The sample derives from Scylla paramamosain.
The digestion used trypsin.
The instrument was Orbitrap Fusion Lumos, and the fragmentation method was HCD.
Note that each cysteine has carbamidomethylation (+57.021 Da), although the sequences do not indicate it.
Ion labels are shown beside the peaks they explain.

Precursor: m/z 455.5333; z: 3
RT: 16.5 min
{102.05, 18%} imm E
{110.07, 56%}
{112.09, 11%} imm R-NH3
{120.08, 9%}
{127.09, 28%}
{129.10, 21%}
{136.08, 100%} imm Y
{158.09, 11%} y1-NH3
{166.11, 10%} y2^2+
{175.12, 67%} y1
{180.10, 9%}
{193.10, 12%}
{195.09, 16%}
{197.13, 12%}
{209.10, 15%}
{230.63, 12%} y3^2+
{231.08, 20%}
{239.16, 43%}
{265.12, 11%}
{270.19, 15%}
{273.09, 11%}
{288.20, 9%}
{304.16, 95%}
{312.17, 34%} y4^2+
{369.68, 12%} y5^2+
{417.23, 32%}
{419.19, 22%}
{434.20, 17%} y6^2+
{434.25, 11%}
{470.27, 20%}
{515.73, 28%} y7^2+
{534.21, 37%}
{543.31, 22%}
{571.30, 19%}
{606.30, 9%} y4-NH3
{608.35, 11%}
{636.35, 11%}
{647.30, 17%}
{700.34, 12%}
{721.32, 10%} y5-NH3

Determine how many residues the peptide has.
A total of 10 residues.

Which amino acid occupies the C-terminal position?
Arginine [R].

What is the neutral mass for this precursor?
1363.578 Da, calculated as (m/z − 1.00728) × 3.

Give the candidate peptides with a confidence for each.
NGYYEDYERR (0.99)

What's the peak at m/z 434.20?
Ion: y6^2+. m/z: 434.20. Corresponds to the last 6 residues (EDYERR), charge 2+.

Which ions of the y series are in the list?
y1, y2, y3, y4, y5, y6 and y7.

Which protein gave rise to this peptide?
RRM domain-containing protein (O3P69_016372, A0AAW0TDX0), residues 147 to 156.

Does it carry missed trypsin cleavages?
1, after R9.